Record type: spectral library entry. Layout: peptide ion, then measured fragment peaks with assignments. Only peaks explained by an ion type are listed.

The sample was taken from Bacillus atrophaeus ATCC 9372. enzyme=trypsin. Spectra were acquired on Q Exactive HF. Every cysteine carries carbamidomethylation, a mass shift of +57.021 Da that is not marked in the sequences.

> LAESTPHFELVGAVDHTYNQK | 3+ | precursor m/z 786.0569
185.128 1000 [b(2)]
201.086 165 [internal-AE]
235.119 468 [internal-PH]
257.161 79 [y(2)-H2O]
258.144 108 [y(2)-NH3]
314.169 194 [b(3)]
383.191 91 [b(4)-H2O]
389.213 153 [y(3)]
395.694 165 [y(6) 2+]
453.208 149 [y(7) 2+]
484.244 144 [b(5)-H2O]
502.734 89 [y(8) 2+]
511.227 196 [internal-PHFE]
538.266 75 [y(9) 2+]
552.272 224 [y(4)]
566.771 192 [y(10) 2+]
616.298 91 [y(11) 2+]
624.310 221 [internal-PHFEL]
653.324 355 [y(5)]
723.375 229 [internal-PHFELV]
724.677 115 [y(19) 3+]
748.356 150 [y(20) 3+]
772.369 115 [y(6)-H2O]
780.387 199 [p-NH3 3+]
790.385 355 [y(6)]
810.896 195 [y(14) 2+]
879.427 361 [y(15) 2+]
905.403 453 [y(7)]
918.947 111 [y(16)-H2O 2+]
919.445 224 [y(16)-NH3 2+]
927.962 943 [y(16) 2+]
987.435 90 [y(8)-NH3]
1004.477 386 [y(8)]
1012.469 255 [b(9)]
1021.993 241 [y(18) 2+]
1041.494 96 [b(19) 2+]
1075.500 171 [y(9)]
1077.502 194 [y(19)-H2O 2+]
1086.509 212 [y(19) 2+]
1114.514 152 [y(10)-H2O]
1115.504 194 [y(10)-NH3]
1122.031 235 [y(20) 2+]
1125.541 279 [b(10)]
1132.530 875 [y(10)]
1224.608 167 [b(11)]
1231.586 205 [y(11)]
1232.588 217 [y(11) 13C]
1344.681 104 [y(12)]
1345.685 124 [y(12) 13C]
1352.659 135 [b(13)]
1473.728 142 [y(13)]
1620.780 198 [y(14)]
Probability correct: 99%

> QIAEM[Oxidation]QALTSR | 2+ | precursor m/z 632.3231
201.087 359 [internal-AE]
214.155 834 [a(2)]
224.139 307 [b(2)-H2O]
242.150 261 [b(2)]
262.150 387 [y(2)]
276.102 226 [internal-M[Oxidation]Q]
363.198 460 [y(3)]
476.282 473 [y(4)]
547.318 503 [y(5)]
623.314 1000 [p-H2O 2+]
675.378 711 [y(6)]
758.414 333 [y(7)-CH4SO]
822.415 419 [y(7)]
958.495 790 [y(9)-CH4SO]
1022.493 689 [y(9)]
Probability correct: 99%

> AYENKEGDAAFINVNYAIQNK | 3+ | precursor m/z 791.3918
186.123 148 [internal-NV-CO]
207.112 267 [a(2)]
214.118 126 [internal-NV]
228.134 168 [internal-IN]
235.107 231 [b(2)]
261.156 354 [y(2)]
349.151 188 [internal-NYA]
364.147 140 [b(3)]
371.201 276 [y(3)-H2O]
372.188 375 [y(3)-NH3]
389.214 324 [y(3)]
489.709 98 [b(9) 2+]
502.298 209 [y(4)]
525.229 113 [b(10) 2+]
573.332 398 [y(5)]
735.330 122 [b(6)]
736.401 269 [y(6)]
753.350 114 [b(14)-NH3 2+]
761.860 135 [b(14) 2+]
850.441 1000 [y(7)]
949.503 402 [y(8)]
978.420 144 [b(9)]
1046.521 254 [y(9)-NH3]
1049.454 848 [b(10)]
1063.549 786 [y(9)]
1176.621 160 [y(10)]
1178.504 114 [b(11)-H2O]
1179.500 158 [b(11)-NH3]
1196.511 501 [b(11)]
Probability correct: 99%

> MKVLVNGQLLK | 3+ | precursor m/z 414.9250
86.097 1000 [immonium L/I]
87.056 127 [immonium N]
101.072 71 [immonium Q]
104.053 207 [immonium M]
129.102 519 [y(1)-H2O]
130.086 138 [y(1)-NH3]
147.112 276 [y(1)]
260.196 114 [y(2)]
373.279 87 [y(3)]
472.296 85 [b(4)]
558.359 150 [y(5)]
655.372 133 [y(6)-NH3]
672.403 247 [y(6)]
Probability correct: 99%